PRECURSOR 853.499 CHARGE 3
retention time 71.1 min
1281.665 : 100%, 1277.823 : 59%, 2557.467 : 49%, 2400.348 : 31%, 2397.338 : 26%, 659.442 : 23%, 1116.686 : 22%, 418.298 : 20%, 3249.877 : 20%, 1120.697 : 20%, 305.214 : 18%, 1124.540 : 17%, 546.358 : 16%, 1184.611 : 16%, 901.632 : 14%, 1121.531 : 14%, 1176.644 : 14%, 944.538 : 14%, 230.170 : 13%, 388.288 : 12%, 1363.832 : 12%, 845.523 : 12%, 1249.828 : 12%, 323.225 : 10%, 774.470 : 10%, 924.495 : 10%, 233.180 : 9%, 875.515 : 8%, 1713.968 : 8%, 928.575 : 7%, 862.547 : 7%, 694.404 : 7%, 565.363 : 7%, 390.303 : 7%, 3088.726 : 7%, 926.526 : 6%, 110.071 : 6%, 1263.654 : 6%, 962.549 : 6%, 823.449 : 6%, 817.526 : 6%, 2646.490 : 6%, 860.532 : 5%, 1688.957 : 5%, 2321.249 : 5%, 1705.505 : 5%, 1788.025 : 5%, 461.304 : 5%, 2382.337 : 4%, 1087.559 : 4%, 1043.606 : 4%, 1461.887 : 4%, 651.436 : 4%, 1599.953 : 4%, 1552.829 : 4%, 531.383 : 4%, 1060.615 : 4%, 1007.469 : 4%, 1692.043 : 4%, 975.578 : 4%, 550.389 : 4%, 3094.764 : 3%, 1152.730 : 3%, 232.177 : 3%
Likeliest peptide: (tmtpro)-IQLWK(tmtpro)PPYTEENK(tmtpro) (99%)
PTMs: a TMTpro tag on the N-terminus, a TMTpro tag on K5 and a TMTpro tag on K13
Formula: C101[13C]21H191N21[15N]6O31
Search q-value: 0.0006
From protein: Negative regulator of ubiquitin-like proteins 1 (Nub1, A0ABK0LZ87)
Residues: 28-40
Protein's organism: Rattus norvegicus
Observed mass: 2557.475 Da
Order not fixed by the main ion series: N12-K13
Interpreted peaks: 305.214 -> whole tag, 390.303 -> a1, 418.298 -> b1, 546.358 -> b2, 565.363 -> y2, 659.442 -> b3, 694.404 -> y3, 817.526 -> a4, 823.449 -> y4, 845.523 -> b4, 860.532 -> internal QLWK(tmtpro), 924.495 -> y5, 1087.559 -> y6, 1184.611 -> y7, 1249.828 -> a5, 1263.654 -> y8-H2O, 1277.823 -> b5, 1281.665 -> y8, 1713.968 -> y9

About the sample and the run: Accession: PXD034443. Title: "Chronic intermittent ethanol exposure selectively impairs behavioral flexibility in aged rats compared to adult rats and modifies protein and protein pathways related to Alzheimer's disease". The sample comes from Rattus norvegicus. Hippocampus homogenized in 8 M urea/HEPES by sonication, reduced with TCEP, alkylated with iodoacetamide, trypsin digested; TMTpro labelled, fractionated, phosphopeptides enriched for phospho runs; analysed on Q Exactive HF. Sample details: material: hippocampus; time: aged (70 weeks old at start); tmt mix: ethanol gavage and water gavage rats; fraction: 19. Digest: trypsin. Mass spectrometer: Q Exactive HF.